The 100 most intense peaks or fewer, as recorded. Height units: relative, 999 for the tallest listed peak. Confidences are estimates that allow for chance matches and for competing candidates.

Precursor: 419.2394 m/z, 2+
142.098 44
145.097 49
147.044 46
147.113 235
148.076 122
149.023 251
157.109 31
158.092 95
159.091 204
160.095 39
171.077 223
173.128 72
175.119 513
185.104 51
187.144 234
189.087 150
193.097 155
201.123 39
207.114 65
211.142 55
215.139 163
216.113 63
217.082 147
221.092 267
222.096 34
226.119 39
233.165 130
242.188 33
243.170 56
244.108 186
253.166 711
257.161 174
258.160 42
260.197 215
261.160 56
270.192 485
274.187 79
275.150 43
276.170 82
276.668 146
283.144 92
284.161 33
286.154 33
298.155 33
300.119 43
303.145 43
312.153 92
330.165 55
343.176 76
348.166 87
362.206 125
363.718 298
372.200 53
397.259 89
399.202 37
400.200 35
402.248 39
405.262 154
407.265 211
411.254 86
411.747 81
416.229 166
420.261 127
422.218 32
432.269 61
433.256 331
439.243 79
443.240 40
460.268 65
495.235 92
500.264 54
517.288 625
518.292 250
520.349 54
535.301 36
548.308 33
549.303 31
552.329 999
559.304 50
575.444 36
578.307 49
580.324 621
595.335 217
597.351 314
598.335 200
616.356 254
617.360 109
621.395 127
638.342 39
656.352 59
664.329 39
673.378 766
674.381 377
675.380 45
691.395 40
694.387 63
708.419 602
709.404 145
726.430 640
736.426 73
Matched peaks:
147.11: y1
260.20: y2
407.27: y3
520.35: y4
621.40: y5
736.43: y6
217.08: b2
242.19: y2-18
243.17: y2-17
300.12: b3-18
189.09: a2
First choice: TDTIFLK
ID confidence: probable
Modified residues: none
Chemical formula: C39H64N8O12
Share of listed intensity explained: 9%
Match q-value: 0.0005
Taxon: Equus caballus
Observed mass: 836.464 Da

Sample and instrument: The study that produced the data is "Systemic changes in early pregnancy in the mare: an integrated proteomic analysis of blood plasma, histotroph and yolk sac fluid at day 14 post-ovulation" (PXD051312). Sample from Equus caballus. Plasma lysed in Na2CO3 with inhibitors, sonicated, urea/thiourea denatured, reduced (DTT), alkylated (iodoacetamide), Lys-C/trypsin digested, lipids precipitated with formic acid, desalted; processed in batches of 12; LC-MS/MS on Orbitrap (Exactive Plus / Exploris 480). The enzyme used for digestion was trypsin. Which fragmentation method? HCD.